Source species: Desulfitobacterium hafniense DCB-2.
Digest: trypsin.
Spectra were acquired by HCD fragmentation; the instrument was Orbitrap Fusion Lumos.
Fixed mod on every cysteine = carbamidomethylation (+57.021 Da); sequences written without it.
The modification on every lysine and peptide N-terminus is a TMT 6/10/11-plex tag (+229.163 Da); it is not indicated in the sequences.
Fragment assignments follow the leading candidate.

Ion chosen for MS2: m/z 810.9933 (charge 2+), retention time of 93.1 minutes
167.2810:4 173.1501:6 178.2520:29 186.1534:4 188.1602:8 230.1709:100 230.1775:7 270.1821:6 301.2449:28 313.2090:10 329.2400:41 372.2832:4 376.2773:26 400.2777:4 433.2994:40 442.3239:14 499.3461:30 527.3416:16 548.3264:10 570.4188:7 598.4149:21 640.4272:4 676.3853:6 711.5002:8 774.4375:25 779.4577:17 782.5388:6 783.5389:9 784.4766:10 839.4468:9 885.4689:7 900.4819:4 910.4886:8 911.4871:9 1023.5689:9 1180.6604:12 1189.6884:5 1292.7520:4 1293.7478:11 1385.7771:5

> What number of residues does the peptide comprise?
A total of 11 residues.

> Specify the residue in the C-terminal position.
It is lysine (K).

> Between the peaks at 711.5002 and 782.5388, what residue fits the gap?
With a residue mass of 71.0371, alanine (A) matches the gap of 71.0386.

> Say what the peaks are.
376.2773 = y1 +K; 433.2994 = y2 +G; 548.3264 = y3 +D; 676.3853 = y4 +Q; 839.4468 = y5 +Y; 910.4886 = y6 +A; 1023.5689 = y7 +I; 1292.7520 = y10 +IGV; 329.2400 = b1 +V; 442.3239 = b2 +I; 499.3461 = b3 +G; 598.4149 = b4 +V; 711.5002 = b5 +I; 782.5388 = b6 +A; 301.2449 = a1; 570.4188 = a4; 270.1821 = int(IGV); 230.1709 = whole tag; 911.4871 = y6 M+1

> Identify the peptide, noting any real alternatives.
1. VIGVIAYQDGK [99%]

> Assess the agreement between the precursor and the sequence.
From the calculated m/z, 810.9899, an error of +4.2 ppm follows.